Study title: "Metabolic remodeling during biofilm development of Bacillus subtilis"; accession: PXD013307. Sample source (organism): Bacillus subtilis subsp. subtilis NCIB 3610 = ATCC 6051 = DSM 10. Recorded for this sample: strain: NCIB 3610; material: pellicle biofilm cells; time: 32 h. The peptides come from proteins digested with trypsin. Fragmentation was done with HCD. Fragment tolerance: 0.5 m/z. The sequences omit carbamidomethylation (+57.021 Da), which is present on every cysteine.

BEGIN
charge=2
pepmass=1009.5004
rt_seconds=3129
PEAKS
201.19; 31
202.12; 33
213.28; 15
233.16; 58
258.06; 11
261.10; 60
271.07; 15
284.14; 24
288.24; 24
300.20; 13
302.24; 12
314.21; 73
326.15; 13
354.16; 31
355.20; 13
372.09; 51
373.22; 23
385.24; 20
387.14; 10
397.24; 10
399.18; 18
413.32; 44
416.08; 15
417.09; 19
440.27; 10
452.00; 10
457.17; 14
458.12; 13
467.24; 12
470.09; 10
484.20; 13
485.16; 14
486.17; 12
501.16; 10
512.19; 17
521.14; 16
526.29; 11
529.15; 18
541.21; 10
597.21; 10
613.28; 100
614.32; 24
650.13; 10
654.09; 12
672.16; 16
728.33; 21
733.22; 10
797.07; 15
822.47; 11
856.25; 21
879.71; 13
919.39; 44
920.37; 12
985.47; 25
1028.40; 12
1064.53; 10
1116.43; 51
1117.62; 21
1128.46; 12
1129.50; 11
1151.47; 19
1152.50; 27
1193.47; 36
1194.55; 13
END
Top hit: IFIDGENIMEQDPVELR 0.99
Mods: none | Mass error: +1.8 ppm | Share of listed intensity explained: 33% | Bond coverage: 8 of 16 | Organism: Bacillus subtilis | Observed mass: 2016.986 Da
Peak assignments: 613.28 y5, 261.10 b2, 233.16 a2, 1116.43 y9, 985.47 y8, 614.32 y5 isotope, 288.24 y2, 728.33 y6, 1117.62 y9 isotope, 856.25 y7, 417.09 y3, 399.18 y3-H2O, 271.07 y2-NH3